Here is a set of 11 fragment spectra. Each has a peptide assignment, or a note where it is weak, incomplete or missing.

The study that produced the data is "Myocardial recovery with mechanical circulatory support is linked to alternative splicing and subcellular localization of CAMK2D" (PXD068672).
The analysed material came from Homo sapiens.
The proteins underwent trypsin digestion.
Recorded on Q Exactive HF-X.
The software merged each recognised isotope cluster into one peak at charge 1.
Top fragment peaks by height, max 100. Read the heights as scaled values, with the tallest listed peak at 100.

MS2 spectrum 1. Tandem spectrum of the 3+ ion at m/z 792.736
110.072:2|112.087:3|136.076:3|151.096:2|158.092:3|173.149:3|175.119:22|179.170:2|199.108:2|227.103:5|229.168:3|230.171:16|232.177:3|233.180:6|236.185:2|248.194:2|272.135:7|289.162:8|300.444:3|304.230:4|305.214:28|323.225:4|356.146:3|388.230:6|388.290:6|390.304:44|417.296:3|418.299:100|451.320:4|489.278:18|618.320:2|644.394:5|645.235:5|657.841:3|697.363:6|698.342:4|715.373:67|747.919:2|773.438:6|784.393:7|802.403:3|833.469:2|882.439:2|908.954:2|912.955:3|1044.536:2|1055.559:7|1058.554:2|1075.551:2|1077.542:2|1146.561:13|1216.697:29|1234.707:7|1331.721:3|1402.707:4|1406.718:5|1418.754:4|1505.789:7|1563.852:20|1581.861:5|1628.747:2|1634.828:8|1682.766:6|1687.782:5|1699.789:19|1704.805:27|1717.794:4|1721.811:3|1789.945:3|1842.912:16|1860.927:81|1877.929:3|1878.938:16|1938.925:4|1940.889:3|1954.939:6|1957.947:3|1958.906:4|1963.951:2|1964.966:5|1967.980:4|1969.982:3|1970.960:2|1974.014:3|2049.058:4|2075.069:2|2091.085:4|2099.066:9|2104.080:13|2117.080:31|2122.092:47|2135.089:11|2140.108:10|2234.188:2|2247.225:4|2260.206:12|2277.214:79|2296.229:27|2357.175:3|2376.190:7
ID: [TMTpro]-IPEESSDK[TMTpro]S[Phospho]PETVNR, probability 0.99
Formula: C85[13C]14H165N22[15N]4O38P | Bonds covered: 11 of 14 | Precursor neutral mass: 2375.186 Da
Assigned peaks:
mz,ion
418.299,b(1)
1860.927,y(14)-H3PO4
715.373,y(6)
390.304,a(1)
1216.697,y(8)-H3PO4
305.214,intact tag
175.119,y(1)
1563.852,b(9)-H3PO4
489.278,y(4)
1634.828,y(12)-H3PO4
289.162,y(2)
784.393,y(7)-H3PO4
2376.190,parent
272.135,y(2)-NH3
1505.789,y(11)-H3PO4
388.230,y(3)
773.438,b(4)
697.363,y(6)-H2O
227.103,int. PE
644.394,b(3)
645.235,int. PEESSD
698.342,y(6)-NH3
1958.906,y(14)
1418.754,y(10)-H3PO4
657.841,y(8)(2+)
112.087,Imm-R-NH3
356.146,int. PEE
1331.721,y(9)-H3PO4
158.092,y(1)-NH3
1940.889,y(14)-H2O
1789.945,b(11)-H3PO4
199.108,int. PE-CO
618.320,y(5)
747.919,b(8)(2+)
882.439,y(13)-H3PO4(2+)
1970.960,b(12)-H2O

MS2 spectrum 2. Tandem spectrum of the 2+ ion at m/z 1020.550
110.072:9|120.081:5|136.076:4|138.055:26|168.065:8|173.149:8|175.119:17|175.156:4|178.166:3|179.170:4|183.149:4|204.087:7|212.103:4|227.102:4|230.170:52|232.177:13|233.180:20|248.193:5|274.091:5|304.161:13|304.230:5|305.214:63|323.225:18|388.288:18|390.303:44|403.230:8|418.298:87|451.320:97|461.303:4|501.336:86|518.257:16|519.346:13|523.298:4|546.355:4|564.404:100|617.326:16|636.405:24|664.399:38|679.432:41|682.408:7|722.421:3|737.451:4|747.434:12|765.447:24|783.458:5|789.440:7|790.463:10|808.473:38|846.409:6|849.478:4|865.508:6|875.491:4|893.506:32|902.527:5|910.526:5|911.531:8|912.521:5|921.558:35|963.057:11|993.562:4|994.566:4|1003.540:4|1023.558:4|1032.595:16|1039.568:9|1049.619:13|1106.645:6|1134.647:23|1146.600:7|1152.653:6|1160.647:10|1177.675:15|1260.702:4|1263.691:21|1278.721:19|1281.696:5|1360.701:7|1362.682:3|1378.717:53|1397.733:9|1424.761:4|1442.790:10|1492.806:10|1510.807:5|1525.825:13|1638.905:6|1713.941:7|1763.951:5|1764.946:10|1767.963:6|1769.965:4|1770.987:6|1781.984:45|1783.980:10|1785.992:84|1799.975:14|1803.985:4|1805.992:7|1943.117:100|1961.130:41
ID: [TMTpro]-LTYT[Phospho]QQLEDLK[TMTpro], probability 0.80; or [TMTpro]-LT[Phospho]YTQQLEDLK[TMTpro], probability 0.15
Precursor neutral mass: 2039.085 Da
Assigned peaks, assuming the first:
mz,ion
564.404,y(2)
451.320,y(1)
418.298,b(1)
501.336,b(2)-H2O
305.214,intact tag
1378.717,b(9)-H3PO4
390.303,a(1)
679.432,y(3)
808.473,y(4)
664.399,b(3)-H2O
921.558,y(5)
893.506,b(5)-H3PO4
765.447,b(4)-H3PO4
1134.647,b(7)-H3PO4
1263.691,b(8)-H3PO4
1032.595,y(6)-NH3
1177.675,y(7)
1049.619,y(6)
519.346,b(2)
1160.647,y(7)-NH3
790.463,y(4)-H2O
682.408,b(3)
136.076,Imm-Y
1260.702,y(8)-H3PO4

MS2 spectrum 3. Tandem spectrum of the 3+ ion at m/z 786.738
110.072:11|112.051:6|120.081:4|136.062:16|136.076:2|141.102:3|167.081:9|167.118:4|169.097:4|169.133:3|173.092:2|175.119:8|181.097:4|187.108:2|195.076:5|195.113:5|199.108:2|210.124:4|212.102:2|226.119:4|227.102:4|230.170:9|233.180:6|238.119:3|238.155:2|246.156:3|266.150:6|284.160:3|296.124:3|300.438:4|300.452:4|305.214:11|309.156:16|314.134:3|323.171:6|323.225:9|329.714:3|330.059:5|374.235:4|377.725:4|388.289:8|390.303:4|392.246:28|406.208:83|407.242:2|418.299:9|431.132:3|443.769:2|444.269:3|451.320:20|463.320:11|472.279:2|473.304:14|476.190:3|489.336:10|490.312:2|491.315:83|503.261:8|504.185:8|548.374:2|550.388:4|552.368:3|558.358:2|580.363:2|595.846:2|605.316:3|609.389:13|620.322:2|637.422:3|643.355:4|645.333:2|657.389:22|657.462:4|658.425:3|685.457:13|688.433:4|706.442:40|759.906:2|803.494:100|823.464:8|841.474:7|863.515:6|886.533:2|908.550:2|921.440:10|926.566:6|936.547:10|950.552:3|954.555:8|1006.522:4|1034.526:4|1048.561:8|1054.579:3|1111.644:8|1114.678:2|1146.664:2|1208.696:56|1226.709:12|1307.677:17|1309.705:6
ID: [TMTpro]-SVPS[Phospho]PSLPPAGT[Phospho]PPGTK[TMTpro], probability 0.99
Formula: C87[13C]14H168N20[15N]4O35P2 | Bonds covered: 8 of 16 | Precursor neutral mass: 2357.192 Da
Assigned peaks:
mz,ion
803.494,y(5)
491.315,b(2)
1208.696,y(10)-H3PO4
706.442,y(4)
392.246,b(1)
657.389,b(4)-H3PO4
451.320,y(1)
473.304,b(2)-H2O
609.389,y(3)
463.320,a(2)
305.214,intact tag
921.440,b(6)-H2O
504.185,int. PPAGT[Phospho]
1111.644,y(9)-H3PO4
954.555,b(7)-H3PO4
841.474,b(6)-H3PO4
323.171,int. PPAG
266.150,int. PPA
195.113,int. PP
169.097,int. PA
688.433,y(4)-H2O
226.119,int. PAG
167.118,int. PP-CO
1034.526,b(7)-H2O
605.316,y(9)(2+)
552.368,y(2)
141.102,int. PA-CO
443.769,y(6)-H3PO4(2+)
472.279,y(7)-H3PO4(2+)
886.533,y(6)-H3PO4

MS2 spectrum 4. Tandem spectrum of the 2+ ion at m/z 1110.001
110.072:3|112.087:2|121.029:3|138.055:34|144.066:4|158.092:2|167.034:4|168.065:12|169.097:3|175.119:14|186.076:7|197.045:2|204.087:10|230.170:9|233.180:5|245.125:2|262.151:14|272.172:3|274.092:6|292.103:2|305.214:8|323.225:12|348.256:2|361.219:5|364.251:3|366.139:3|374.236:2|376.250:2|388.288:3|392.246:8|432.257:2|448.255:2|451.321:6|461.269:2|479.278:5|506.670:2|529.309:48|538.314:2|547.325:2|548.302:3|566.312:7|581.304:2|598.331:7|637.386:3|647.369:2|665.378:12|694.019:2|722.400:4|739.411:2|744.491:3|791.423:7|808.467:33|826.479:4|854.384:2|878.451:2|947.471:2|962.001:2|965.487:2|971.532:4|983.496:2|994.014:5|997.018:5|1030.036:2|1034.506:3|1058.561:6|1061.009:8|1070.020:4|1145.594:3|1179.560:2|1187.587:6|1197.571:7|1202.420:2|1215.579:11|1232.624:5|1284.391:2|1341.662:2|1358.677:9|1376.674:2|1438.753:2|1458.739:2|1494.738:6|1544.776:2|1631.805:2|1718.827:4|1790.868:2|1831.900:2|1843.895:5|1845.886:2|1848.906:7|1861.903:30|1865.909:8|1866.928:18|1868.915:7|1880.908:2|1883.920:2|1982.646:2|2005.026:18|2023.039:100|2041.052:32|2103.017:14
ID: [TMTpro]-SSSVGS[Phospho]SSSYPIS[Phospho]PAVSR, probability 0.98
Formula: C81[13C]7H146N22[15N]2O38P2 | Bonds covered: 10 of 17 | Precursor neutral mass: 2217.987 Da
Assigned peaks:
mz,ion
529.309,y(5)
808.467,y(8)-H3PO4
262.151,y(2)
175.119,y(1)
665.378,b(4)
1215.579,b(10)-H3PO4
392.246,b(1)
305.214,intact tag
1061.009,parent-H3PO4(2+)
566.312,b(3)
598.331,y(6)-H3PO4
791.423,b(6)-H3PO4
1058.561,y(10)-H3PO4
361.219,y(3)
1232.624,y(12)-H3PO4
479.278,b(2)
971.532,y(9)-H3PO4
722.400,b(5)
1145.594,y(11)-H3PO4
364.251,a(1)
637.386,a(4)
548.302,b(3)-H2O
112.087,Imm-R-NH3
965.487,b(8)-H3PO4
245.125,y(2)-NH3
461.269,b(2)-H2O
538.314,a(3)
158.092,y(1)-NH3
878.451,b(7)-H3PO4
432.257,y(4)
647.369,b(4)-H2O

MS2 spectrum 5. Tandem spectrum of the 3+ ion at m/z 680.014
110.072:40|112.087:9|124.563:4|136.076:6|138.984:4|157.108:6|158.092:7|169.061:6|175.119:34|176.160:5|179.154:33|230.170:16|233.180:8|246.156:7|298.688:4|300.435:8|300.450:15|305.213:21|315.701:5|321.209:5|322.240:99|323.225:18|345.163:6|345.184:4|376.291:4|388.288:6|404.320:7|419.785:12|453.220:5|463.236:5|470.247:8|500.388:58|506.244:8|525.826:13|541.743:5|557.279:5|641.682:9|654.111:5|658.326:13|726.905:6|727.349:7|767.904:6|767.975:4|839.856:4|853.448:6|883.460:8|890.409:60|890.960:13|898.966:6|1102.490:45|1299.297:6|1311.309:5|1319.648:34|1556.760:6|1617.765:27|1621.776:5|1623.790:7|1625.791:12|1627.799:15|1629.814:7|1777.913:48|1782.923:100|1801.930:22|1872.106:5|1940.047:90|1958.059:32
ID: [TMTpro]-TK[TMTpro]PDYS[Phospho]TSHSAR, probability 0.98
Formula: C72[13C]14H139N20[15N]4O30P | Bonds covered: 7 of 11 | Precursor neutral mass: 2037.020 Da
Assigned peaks:
mz,ion
890.409,y(8)-H3PO4
1102.490,y(10)-H3PO4
110.072,Imm-H
175.119,y(1)
305.213,intact tag
525.826,b(4)(2+)
658.326,y(6)
419.785,b(2)(2+)
112.087,Imm-R-NH3
470.247,y(4)
246.156,y(2)
727.349,y(7)-H3PO4
158.092,y(1)-NH3
157.108,y(1)-H2O
136.076,Imm-Y
767.904,y(11)-H3PO4(2+)
557.279,y(5)
453.220,y(4)-NH3

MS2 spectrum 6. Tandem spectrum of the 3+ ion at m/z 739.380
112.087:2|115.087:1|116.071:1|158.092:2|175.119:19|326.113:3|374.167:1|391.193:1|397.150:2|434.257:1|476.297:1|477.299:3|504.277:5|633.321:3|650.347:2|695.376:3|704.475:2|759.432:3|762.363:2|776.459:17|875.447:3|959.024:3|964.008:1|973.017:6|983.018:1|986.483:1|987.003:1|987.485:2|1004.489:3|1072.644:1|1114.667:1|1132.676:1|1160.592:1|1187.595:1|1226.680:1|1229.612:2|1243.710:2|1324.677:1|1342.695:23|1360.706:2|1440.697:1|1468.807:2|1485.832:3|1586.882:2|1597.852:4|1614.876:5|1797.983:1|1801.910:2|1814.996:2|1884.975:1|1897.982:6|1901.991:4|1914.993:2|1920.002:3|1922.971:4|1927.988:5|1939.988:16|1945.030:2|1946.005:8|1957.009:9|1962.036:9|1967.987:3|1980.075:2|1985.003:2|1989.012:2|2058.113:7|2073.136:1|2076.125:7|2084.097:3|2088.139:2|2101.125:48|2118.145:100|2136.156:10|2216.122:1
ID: [TMTpro]-LRSDLS[Phospho]RELEEISER, probability 0.99
Formula: C83[13C]7H156N25[15N]2O35P | Bonds covered: 9 of 14 | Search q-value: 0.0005 | Precursor neutral mass: 2215.118 Da
Assigned peaks:
mz,ion
1342.695,y(11)-H3PO4
175.119,y(1)
776.459,b(4)
1614.876,b(11)-H3PO4
504.277,y(4)
875.447,y(7)
633.321,y(5)
1004.489,y(8)
1485.832,b(10)-H3PO4
759.432,b(4)-NH3
1229.612,y(10)-H3PO4
112.087,Imm-R-NH3
762.363,y(6)
1814.996,b(13)-H3PO4
1243.710,b(8)-H3PO4
158.092,y(1)-NH3
2216.122,parent
1114.667,b(7)-H3PO4
391.193,y(3)
1160.592,y(9)
986.483,y(8)-H2O
374.167,y(3)-NH3

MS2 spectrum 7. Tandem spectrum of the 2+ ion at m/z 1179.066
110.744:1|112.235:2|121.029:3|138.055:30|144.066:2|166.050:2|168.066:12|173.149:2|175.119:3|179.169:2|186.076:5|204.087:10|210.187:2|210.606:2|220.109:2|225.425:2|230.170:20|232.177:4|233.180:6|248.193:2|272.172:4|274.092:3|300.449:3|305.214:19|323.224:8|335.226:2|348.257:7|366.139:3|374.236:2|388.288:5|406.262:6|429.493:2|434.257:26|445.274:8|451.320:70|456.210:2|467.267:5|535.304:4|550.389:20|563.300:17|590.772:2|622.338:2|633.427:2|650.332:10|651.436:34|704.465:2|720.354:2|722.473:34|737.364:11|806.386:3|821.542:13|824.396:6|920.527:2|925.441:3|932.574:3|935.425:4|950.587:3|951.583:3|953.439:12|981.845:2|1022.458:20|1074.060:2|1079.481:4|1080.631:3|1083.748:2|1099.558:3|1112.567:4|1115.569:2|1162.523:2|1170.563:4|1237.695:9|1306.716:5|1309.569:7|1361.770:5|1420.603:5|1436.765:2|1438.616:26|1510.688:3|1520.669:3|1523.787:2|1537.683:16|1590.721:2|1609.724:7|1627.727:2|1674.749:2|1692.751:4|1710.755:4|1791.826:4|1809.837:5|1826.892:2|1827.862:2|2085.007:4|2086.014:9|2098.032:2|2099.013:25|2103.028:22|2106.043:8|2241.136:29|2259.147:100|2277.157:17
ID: [TMTpro]-EESSSES[Phospho]GTEEVATVK[TMTpro], probability 0.98
Formula: C82[13C]14H160N19[15N]4O42P | Bonds covered: 13 of 15 | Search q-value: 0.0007 | Precursor neutral mass: 2356.117 Da
Assigned peaks:
mz,ion
451.320,y(1)
651.436,y(3)
722.473,y(4)
434.257,b(1)
1438.616,b(11)-H3PO4
550.389,y(2)
1022.458,b(7)-H3PO4
305.214,intact tag
563.300,b(2)
1537.683,b(12)-H3PO4
821.542,y(5)
953.439,b(6)
737.364,b(4)
650.332,b(3)
1237.695,y(9)
1309.569,b(10)-H3PO4
824.396,b(5)
406.262,a(1)
1306.716,y(10)-H3PO4
535.304,a(2)
935.425,b(6)-H2O
1170.563,parent-NH3(2+)
1079.481,b(8)-H3PO4
951.583,y(6) 13C
950.587,y(6)
932.574,y(6)-H2O
925.441,a(6)
806.386,b(5)-H2O
622.338,a(3)
633.427,y(3)-H2O
704.465,y(4)-H2O

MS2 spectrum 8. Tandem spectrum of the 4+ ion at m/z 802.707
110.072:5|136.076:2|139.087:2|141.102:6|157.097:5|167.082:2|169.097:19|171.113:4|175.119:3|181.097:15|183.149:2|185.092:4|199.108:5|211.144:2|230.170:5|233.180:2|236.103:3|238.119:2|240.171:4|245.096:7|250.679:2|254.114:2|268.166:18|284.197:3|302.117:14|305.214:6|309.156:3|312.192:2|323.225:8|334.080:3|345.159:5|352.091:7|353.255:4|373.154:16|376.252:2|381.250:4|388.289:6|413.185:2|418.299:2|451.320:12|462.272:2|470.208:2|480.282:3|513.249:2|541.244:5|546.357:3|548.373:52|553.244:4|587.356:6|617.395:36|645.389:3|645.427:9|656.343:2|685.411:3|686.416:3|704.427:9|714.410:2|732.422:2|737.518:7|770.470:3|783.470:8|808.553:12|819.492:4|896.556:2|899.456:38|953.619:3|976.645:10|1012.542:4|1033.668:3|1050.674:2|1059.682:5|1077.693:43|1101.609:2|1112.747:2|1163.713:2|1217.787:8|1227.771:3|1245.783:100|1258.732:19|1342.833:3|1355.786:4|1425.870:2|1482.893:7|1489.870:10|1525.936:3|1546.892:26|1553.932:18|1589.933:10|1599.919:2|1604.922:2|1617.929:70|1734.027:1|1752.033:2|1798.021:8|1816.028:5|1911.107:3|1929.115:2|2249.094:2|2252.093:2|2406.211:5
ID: [TMTpro]-K[TMTpro]APATPAPM[Oxidation]GAPTLPAVIPSS[Phospho]PK[TMTpro], probability 0.98
Formula: C124[13C]21H243N28[15N]6O41PS | Bonds covered: 15 of 22 | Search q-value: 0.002 | Precursor neutral mass: 3206.799 Da
Assigned peaks:
mz,ion
1245.783,b(7)
1617.929,b(11)
548.373,y(2)
1077.693,b(5)
899.456,y(5)
617.395,y(3)-H3PO4
1546.892,b(10)
169.097,int. AP
268.166,int. PAV
1553.932,b(11)-CH4SO
373.154,int. APM[Oxidation]G
181.097,int. TP-H2O
302.117,int. PM[Oxidation]G
451.320,y(1)
808.553,b(2)
1489.870,b(9)
976.645,b(4)
1589.933,a(11)
704.427,y(4)-H3PO4
1798.021,b(13)-H2O
1217.787,a(7)
245.096,int. PM[Oxidation]
737.518,b(1)
1482.893,b(10)-CH4SO
352.091,int. PSS[Phospho]
305.214,intact tag
141.102,int. AP-CO
1816.028,b(13)
1059.682,b(5)-H2O
199.108,int. TP
157.097,int. PS-CO
541.244,int. PAPM[Oxidation]GA
185.092,int. PS
171.113,int. AV
381.250,int. LPAV
1012.542,y(6)
334.080,int. PSS[Phospho]-H2O
1342.833,b(8)
1911.107,b(14)-H2O
284.197,int. AVI
480.282,int. PTLPA
1227.771,b(7)-H2O
312.192,int. PTL
1929.115,b(14)
167.082,int. PS-H2O
211.144,int. LP
470.208,int. PAPM[Oxidation]G
413.185,int. PAPM[Oxidation]
1425.870,b(9)-CH4SO
1599.919,b(11)-H2O
1752.033,b(13)-CH4SO
183.149,int. LP-CO

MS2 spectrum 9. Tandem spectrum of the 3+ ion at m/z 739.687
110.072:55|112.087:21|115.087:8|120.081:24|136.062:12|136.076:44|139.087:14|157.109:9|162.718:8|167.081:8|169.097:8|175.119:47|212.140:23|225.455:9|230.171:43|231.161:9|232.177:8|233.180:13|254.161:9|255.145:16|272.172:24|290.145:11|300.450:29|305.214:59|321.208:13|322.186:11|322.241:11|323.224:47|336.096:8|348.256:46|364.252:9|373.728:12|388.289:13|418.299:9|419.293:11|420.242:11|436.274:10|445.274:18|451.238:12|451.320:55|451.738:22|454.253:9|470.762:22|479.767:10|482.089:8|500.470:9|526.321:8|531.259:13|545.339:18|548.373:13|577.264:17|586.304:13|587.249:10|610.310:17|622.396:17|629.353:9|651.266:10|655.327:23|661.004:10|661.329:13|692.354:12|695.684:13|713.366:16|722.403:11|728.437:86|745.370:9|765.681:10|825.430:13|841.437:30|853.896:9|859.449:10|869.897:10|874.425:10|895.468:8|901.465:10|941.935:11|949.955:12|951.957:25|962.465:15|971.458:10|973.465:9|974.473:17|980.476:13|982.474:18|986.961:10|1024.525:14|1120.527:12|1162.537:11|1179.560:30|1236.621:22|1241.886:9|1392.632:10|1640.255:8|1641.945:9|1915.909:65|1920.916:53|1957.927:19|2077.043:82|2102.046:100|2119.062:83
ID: [TMTpro]-RTPS[Phospho]PDYDFYYRPR, probability 0.55; or [TMTpro]-RT[Phospho]PSPDYDFYYRPR, probability 0.35
Precursor neutral mass: 2216.039 Da
Assigned peaks, assuming the first:
mz,ion
728.437,b(4)-H3PO4
305.214,intact tag
175.119,y(1)
136.076,Imm-Y
1179.560,y(8)
272.172,y(2)
120.081,Imm-F
470.762,b(6)-H3PO4(2+)
112.087,Imm-R-NH3
545.339,b(2)-NH3
255.145,y(2)-NH3
321.208,b(3)-H2O(2+)
451.238,y(6)(2+)
1162.537,y(8)-NH3
901.465,y(6)
254.161,y(2)-H2O
231.161,b(1)(2+)
157.109,y(1)-H2O

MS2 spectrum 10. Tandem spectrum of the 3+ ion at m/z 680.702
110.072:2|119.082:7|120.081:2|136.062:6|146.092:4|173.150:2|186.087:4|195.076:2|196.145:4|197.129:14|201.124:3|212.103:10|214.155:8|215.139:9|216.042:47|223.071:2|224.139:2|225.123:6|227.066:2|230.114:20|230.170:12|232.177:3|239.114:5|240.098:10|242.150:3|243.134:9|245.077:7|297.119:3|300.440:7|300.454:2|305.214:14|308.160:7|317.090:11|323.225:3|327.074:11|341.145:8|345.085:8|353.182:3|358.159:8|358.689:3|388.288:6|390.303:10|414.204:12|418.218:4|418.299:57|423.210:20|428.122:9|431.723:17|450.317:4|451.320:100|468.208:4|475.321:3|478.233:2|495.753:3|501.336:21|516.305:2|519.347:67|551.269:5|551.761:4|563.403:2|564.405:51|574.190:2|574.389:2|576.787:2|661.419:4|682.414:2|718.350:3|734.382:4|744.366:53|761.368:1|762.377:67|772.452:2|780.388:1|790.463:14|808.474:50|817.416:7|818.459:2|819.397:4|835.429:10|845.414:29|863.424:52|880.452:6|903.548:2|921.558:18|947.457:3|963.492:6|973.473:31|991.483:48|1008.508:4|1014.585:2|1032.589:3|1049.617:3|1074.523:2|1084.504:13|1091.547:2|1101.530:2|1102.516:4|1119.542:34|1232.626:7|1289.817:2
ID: [TMTpro]-LTY[Phospho]TQQLEDLK[TMTpro], probability 0.99
Formula: C76[13C]14H149N16[15N]4O30P | Bonds covered: 9 of 10 | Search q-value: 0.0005 | Precursor neutral mass: 2039.084 Da
Assigned peaks:
mz,ion
451.320,y(1)
519.347,b(2)
762.377,b(3)
418.299,b(1)
744.366,b(3)-H2O
863.424,b(4)
564.405,y(2)
808.474,y(4)
991.483,b(5)
216.042,Imm-Y(ph)
1119.542,b(6)
973.473,b(5)-H2O
845.414,b(4)-H2O
501.336,b(2)-H2O
230.114,int. TQ
921.558,y(5)
790.463,y(4)-H2O
305.214,intact tag
327.074,int. TY[Phospho]-H2O
317.090,int. TY[Phospho]-CO
835.429,a(4)
212.103,int. TQ-H2O
390.303,a(1)
243.134,int. LE
215.139,int. LE-CO
358.159,int. LED
345.085,int. TY[Phospho]
214.155,int. QL-CO
1232.626,b(7)
245.077,int. ED
225.123,int. LE-H2O
963.492,a(5)
1102.516,b(6)-NH3
734.382,a(3)
661.419,y(3)-H2O
1032.589,y(6)-NH3
242.150,int. QL
1049.617,y(6)
227.066,int. ED-H2O
1091.547,a(6)
516.305,y(6)-H2O(2+)
574.190,int. TY[Phospho]TQ
1101.530,b(6)-H2O
903.548,y(5)-H2O

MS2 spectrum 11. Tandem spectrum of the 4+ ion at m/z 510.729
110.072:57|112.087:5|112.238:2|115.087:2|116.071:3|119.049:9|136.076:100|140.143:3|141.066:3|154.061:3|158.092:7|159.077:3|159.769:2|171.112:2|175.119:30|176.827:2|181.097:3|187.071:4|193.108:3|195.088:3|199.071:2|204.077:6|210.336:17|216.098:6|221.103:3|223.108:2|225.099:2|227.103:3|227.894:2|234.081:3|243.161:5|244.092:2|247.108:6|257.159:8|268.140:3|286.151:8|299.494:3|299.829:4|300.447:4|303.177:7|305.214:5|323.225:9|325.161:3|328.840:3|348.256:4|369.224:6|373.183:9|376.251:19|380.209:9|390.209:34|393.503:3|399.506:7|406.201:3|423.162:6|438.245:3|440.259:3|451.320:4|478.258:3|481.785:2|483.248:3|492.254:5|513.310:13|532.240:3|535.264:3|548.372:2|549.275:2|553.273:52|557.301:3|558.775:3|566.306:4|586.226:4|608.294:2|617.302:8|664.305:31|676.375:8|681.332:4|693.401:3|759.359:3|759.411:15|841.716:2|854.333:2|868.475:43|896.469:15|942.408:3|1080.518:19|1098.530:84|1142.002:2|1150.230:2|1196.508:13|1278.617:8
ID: [TMTpro]-AHYT[Phospho]HSDYQYSQR, probability 0.95
Formula: C80[13C]7H124N23[15N]2O30P | Bonds covered: 9 of 12 | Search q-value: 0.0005 | Precursor neutral mass: 2038.887 Da
Assigned peaks:
mz,ion
136.076,Imm-Y
1098.530,b(7)-H3PO4
110.072,Imm-H
553.273,y(4)
390.209,y(3)
664.305,y(5)-NH3
175.119,y(1)
376.251,b(1)
759.411,b(4)-H3PO4
896.469,b(5)-H3PO4
1196.508,b(7)
513.310,b(2)
373.183,y(3)-NH3
380.209,b(4)-H3PO4(2+)
286.151,y(2)-NH3
257.159,b(2)(2+)
676.375,b(3)
399.506,b(7)(3+)
303.177,y(2)
158.092,y(1)-NH3
216.098,int. SQ
112.087,Imm-R-NH3
305.214,intact tag
492.254,b(6)-H3PO4(2+)
681.332,y(5)
348.256,a(1)
535.264,y(4)-H2O
532.240,b(6)-H2O(2+)
225.099,int. HS